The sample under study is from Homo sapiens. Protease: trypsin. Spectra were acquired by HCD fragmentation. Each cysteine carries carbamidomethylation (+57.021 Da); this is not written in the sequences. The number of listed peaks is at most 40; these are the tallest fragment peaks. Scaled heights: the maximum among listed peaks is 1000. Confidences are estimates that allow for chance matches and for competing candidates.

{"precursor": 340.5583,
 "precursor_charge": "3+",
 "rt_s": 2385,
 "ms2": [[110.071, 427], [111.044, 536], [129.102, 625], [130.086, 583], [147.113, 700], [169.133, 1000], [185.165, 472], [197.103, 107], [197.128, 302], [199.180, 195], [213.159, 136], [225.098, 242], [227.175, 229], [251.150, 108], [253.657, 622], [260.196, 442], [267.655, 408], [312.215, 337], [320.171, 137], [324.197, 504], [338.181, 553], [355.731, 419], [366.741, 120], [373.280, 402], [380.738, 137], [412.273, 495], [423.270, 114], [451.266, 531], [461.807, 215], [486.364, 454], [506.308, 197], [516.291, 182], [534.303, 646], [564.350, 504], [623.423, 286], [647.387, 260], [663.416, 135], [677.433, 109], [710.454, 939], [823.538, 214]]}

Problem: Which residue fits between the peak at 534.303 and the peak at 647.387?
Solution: The peaks are 113.084 apart, matching leucine or isoleucine (L/I) with residue mass 113.084.

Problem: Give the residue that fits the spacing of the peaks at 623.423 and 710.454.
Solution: The step is 87.031; serine (S) has residue mass 87.032 and matches it.

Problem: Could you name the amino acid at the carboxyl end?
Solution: K = lysine.

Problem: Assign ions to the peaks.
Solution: y1 at 147.113, y2 at 260.196, y3 at 373.280, y4 at 486.364, y5 at 623.423, y5++ at 312.215, y6 at 710.454, y6++ at 355.731, y7 at 823.538, y7++ at 412.273, y8++ at 461.807, b2 at 197.128, b5 at 534.303, b5++ at 267.655, b6 at 647.387, b6++ at 324.197, b7++ at 380.738, y1-H2O at 129.102, y1-NH3 at 130.086, b5-H2O at 516.291, a2 at 169.133, a5 at 506.308, internal VL-CO at 185.165, internal SH-CO at 197.103, internal LL-CO at 199.180, internal VL at 213.159, internal SH at 225.098, internal LL at 227.175, internal HL at 251.150, internal LSH-H2O at 320.171, internal LSH at 338.181, internal LSHL at 451.266, Imm-H at 110.071

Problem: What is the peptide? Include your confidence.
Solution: PVLSHLLLK 0.99